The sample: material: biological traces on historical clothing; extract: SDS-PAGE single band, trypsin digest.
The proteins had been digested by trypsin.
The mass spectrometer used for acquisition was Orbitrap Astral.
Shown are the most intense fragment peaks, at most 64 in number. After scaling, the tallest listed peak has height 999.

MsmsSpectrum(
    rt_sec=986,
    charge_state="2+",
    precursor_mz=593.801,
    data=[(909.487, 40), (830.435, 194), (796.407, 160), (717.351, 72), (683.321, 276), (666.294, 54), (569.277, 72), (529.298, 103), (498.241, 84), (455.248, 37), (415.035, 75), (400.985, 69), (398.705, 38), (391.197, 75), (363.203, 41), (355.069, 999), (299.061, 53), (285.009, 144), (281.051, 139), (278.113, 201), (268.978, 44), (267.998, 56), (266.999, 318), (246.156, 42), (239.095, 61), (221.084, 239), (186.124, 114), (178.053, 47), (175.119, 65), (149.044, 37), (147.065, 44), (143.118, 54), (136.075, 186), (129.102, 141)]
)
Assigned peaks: imm(Y) (136.075) | y1+ (175.119) | b3+ (278.113) | a4+ (363.203) | b4+ (391.197) | y7++ (398.705) | y8++ (455.248) | y4+ (498.241) | y5+ (569.277) | y6-NH3+ (666.294) | y6+ (683.321) | y7+ (796.407) | y8+ (909.487)
Sequence: GGYLINAHGER (very high, 99%)
Modifications: none
Elemental formula: C51H79N17O16
Explained intensity: 30%
Bond coverage: 6 of 10
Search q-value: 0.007
Observed mass: 1185.587 Da
Stretches of unproven order: G1-Y3, H8-E10